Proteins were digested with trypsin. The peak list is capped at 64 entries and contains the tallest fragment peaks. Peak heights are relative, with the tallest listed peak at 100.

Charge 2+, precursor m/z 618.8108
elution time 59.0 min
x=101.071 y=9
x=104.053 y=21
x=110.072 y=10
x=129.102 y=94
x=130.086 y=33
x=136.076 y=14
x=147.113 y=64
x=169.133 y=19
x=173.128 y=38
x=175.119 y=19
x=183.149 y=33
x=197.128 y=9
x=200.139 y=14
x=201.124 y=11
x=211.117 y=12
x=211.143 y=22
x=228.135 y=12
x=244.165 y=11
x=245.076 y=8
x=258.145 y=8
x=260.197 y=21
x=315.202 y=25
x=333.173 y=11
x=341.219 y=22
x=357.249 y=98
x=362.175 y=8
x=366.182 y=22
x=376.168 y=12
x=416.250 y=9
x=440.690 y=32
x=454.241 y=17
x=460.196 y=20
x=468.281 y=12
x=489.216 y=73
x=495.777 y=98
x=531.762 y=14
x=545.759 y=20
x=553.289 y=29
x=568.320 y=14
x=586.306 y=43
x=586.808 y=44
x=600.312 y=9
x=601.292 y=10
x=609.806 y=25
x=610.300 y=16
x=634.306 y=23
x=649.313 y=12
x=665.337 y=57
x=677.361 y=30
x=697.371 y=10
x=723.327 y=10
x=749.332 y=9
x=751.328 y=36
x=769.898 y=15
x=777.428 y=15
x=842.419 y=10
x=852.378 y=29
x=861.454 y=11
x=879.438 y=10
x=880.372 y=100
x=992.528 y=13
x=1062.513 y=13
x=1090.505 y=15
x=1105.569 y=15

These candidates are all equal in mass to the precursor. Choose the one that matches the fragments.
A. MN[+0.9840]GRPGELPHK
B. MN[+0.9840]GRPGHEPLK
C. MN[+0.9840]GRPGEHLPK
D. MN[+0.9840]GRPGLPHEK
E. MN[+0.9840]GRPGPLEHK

B = MN[+0.9840]GRPGHEPLK.

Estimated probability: 99%
Annotation: 147.113 y1, 260.197 y2, 357.249 y3, 777.428 y7, 495.777 y9^2, 1105.569 y10, 553.289 y10^2, 460.196 b4, 751.328 b7, 376.168 b7^2, 880.372 b8, 440.690 b8^2, 489.216 b9^2, 1090.505 b10, 545.759 b10^2, 129.102 y1-H2O, 130.086 y1-NH3, 468.281 y4-H2O, 852.378 a8, 1062.513 a10, 609.806 parent-H2O^2, 610.300 parent-NH3^2, 183.149 internal PL-CO, 211.143 internal PL, 104.053 Imm-M, 110.072 Imm-H